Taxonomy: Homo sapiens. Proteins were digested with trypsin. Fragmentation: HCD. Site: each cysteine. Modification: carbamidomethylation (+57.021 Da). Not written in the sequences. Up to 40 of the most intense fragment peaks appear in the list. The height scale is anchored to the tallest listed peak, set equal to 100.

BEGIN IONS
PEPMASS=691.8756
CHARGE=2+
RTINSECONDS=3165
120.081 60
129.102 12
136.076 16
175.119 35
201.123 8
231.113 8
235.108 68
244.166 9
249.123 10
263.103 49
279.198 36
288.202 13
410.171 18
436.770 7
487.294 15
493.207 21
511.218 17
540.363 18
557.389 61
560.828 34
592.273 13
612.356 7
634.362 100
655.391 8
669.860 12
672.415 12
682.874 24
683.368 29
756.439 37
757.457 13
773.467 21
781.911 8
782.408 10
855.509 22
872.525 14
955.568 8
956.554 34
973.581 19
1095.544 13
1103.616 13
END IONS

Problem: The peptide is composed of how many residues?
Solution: Residues: 11.

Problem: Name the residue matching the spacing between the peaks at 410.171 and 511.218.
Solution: The gap equals 101.047 and corresponds to threonine (T), which has a residue mass of 101.048.

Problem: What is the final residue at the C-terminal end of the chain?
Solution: Arginine (R)

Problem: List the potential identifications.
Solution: DFFTVTDLRIR, probability 0.99

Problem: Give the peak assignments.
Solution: 120.081 is immonium F, 175.119 is y1, 201.123 is internal-TV, 231.113 is internal-FT-H2O, 235.108 is a2, 249.123 is internal-FT, 263.103 is b2, 288.202 is y2, 410.171 is b3, 436.770 is y7^2+, 487.294 is y8^2+, 493.207 is b4-H2O, 511.218 is b4, 540.363 is y4-NH3, 557.389 is y4, 560.828 is y9^2+, 592.273 is b5-H2O, 634.362 is y10^2+, 655.391 is y5-NH3, 672.415 is y5, 682.874 is precursor-H2O^2+, 683.368 is precursor-NH3^2+, 756.439 is y6-NH3, 773.467 is y6, 855.509 is y7-NH3, 872.525 is y7, 955.568 is y8-H2O, 956.554 is y8-NH3, 973.581 is y8, 1095.544 is b9, 1103.616 is y9-NH3

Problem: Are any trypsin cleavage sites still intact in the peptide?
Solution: Yes: after R9 (1 in all).

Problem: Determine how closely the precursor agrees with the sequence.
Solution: Expected m/z 691.8750; deviation +0.9 ppm.